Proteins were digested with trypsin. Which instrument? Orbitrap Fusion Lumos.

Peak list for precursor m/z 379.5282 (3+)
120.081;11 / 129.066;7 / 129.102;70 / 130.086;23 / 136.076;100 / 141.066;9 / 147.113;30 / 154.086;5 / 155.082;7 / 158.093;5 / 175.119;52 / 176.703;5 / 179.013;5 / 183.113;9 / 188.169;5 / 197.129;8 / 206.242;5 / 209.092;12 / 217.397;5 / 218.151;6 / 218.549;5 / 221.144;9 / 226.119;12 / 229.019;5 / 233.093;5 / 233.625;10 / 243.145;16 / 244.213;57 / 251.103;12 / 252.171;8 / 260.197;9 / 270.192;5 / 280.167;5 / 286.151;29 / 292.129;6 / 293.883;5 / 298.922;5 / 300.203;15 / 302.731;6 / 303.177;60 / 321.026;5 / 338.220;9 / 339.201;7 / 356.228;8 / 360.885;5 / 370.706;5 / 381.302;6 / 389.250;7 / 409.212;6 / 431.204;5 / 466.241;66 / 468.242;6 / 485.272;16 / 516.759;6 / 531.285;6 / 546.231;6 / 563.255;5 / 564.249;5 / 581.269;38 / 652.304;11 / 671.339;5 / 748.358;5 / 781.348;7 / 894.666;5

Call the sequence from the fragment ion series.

At charge 3+, a precursor m/z of 379.5282 gives a neutral mass of 1135.563 Da.

The y series goes from the C-terminus, and its starting value is water plus a proton (19.018):
y1 175.119: +156.101 = R
y2 303.177: +128.058 = Q
y3 466.241: +163.064 = Y
y4 581.269: +115.028 = D
y5 652.304: +71.035 = A
y6 781.348: +129.044 = E
From the end of the y ladder to the whole peptide (MH+): 355.22 = a gap that this step does not resolve

b-ion ladder, read starting at the N-terminus, from a single proton (1.007):
b2 243.145: +242.138 = a gap that fits E + L/I, or K + N (order open)
b3 356.228: +113.083 = L/I
b4 485.272: +129.044 = E
b 671.339: +186.067 = a gap that fits W, or A + D, or E + G (order open)
MH+ - H2O - last b ion: 447.22 = a gap that this step does not resolve

From these steps alone: <gap 242.138>LEADYQR. Any L could be I.

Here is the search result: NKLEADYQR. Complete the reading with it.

- NK: calculated 242.138, observed 242.138
Whole peptide: calculated 1135.562 Da, measured 1135.563.

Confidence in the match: 0.99
Interpreted peaks:
175.119  y1
303.177  y2
466.241  y3
233.625  y3(2+)
581.269  y4
652.304  y5
781.348  y6
243.145  b2
356.228  b3
485.272  b4
671.339  b6
158.093  y1-17
286.151  y2-17
563.255  y4-18
226.119  b2-17
338.220  b3-18
339.201  b3-17
468.242  b4-17
292.129  YQ internal
136.076  imm. Y